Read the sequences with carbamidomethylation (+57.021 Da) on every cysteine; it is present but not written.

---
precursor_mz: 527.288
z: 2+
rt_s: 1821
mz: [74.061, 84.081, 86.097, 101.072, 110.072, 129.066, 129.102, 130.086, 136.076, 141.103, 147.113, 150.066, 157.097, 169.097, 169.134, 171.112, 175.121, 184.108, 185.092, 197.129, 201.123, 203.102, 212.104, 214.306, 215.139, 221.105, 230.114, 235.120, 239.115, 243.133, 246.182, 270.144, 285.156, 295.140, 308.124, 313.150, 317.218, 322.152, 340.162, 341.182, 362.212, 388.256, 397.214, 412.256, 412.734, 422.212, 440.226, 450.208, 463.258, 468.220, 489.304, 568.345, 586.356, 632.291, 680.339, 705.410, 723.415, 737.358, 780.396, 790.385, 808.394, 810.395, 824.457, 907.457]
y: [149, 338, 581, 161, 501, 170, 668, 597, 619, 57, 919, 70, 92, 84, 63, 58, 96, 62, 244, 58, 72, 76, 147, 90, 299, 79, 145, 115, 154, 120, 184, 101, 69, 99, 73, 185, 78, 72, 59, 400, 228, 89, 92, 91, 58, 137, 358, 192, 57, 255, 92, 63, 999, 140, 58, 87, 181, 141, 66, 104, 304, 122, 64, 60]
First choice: QTTHQTLPK (fair, 75%)
Precursor neutral mass: 1052.561 Da
Fragment assignments:
  147.113 y1 +K
  586.356 y5
  723.415 y6 +H
  362.212 y6 2+
  824.457 y7 +T
  412.734 y7 2+
  463.258 y8 2+ +T
  230.114 b2 +QT
  468.220 b4 +TH
  907.457 b8
  129.102 y1-H2O
  130.086 y1-NH3
  568.345 y5-H2O
  705.410 y6-H2O
  212.104 b2-H2O
  313.150 b3-H2O
  450.208 b4-H2O
  340.162 b6-H2O 2+
  101.072 a1
  440.226 a4
  185.092 internal TT-H2O
  197.129 internal TL-H2O
  203.102 internal TT
  215.139 internal TL
  221.105 internal TH-H2O
  239.115 internal TH
  74.061 imm T
  84.081 imm K-NH3
  86.097 imm L/I
  110.072 imm H

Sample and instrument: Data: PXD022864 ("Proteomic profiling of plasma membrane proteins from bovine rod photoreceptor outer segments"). Species in the dataset: Bos taurus and Mus musculus. Recorded for this sample: material: retina serial section; section number: 3. The proteins were cleaved with trypsin. Note that the data were acquired on Q Exactive HF with HCD fragmentation.